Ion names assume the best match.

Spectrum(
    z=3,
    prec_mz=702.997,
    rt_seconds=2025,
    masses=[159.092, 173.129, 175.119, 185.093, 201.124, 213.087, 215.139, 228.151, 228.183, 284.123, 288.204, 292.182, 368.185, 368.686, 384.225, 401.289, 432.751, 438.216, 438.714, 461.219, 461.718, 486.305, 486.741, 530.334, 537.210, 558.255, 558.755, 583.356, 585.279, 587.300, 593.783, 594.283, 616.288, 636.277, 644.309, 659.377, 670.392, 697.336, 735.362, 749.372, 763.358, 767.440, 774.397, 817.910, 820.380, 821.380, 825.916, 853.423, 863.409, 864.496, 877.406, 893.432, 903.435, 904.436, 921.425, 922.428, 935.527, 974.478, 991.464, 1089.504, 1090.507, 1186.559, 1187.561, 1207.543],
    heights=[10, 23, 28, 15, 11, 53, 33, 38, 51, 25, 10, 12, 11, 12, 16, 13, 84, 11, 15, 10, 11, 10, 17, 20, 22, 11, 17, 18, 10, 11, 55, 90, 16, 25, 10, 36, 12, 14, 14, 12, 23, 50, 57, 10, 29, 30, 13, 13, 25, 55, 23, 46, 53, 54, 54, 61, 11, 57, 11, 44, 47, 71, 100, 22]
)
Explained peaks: y1 at 175.119, internal PDA at 284.123, y2 at 288.204, y3 at 401.289, b8^2 at 461.219, b8^2+i at 461.718, y4 at 530.334, b10-18^2 at 558.255, y10-17^2 at 585.279, y10^2 at 593.783, b5 at 616.288, y11^2 at 644.309, y5 at 659.377, a6 at 735.362, b6 at 763.358, y6 at 774.397, b7 at 820.380, b7+i at 821.380, a8 at 893.432, y7 at 903.435, y7+i at 904.436, b8 at 921.425, b8+i at 922.428, y8 at 974.478, y9 at 1089.504, y9+i at 1090.507, y10 at 1186.559, y10+i at 1187.561
Top candidate: LREGC(+57.02)FGTPDAEDEELLR - 99%
Mods: carbamidomethylation on C5 | Elemental formula: C88H139N25O33S | Monoisotopic mass: 2105.9688 Da | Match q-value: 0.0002 | Protein: Chromosome 13 C16orf89 homolog (C13H16orf89, F6XS73) | Species: Equus caballus

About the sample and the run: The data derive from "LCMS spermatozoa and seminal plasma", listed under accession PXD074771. Sample from Equus caballus. Experimental condition: material: seminal plasma. Protein digestion was performed with trypsin. Data were collected with HCD fragmentation on Q Exactive HF.